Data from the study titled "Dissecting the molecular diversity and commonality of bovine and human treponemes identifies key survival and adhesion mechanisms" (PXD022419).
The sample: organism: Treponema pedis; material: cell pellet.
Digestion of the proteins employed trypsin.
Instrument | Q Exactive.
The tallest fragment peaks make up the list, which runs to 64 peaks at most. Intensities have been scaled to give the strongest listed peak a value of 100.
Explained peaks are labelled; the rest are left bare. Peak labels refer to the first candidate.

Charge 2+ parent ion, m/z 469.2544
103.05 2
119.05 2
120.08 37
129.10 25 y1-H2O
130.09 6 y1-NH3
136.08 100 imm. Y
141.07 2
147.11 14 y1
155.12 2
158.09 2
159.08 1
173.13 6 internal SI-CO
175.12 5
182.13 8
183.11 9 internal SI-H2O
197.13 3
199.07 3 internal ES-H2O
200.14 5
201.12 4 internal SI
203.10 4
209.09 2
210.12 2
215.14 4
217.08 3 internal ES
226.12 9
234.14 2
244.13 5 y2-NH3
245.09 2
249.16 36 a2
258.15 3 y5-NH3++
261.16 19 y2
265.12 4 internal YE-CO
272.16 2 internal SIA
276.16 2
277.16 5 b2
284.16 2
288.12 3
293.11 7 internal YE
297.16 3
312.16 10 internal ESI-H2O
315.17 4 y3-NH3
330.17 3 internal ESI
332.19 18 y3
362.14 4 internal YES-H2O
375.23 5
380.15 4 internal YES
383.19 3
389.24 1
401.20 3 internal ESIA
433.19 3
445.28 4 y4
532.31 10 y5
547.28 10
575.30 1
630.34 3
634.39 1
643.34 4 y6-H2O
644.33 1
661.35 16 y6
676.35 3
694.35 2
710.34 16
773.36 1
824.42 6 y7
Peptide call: LYESIANK (99%)
Mods: none; Molecular formula: C42H68N10O14; Theoretical neutral mass: 936.4916 Da; Precursor mass error: +2.8 ppm; Matched intensity: 68%; Bond coverage: 7 of 7; Neutral mass: 936.494 Da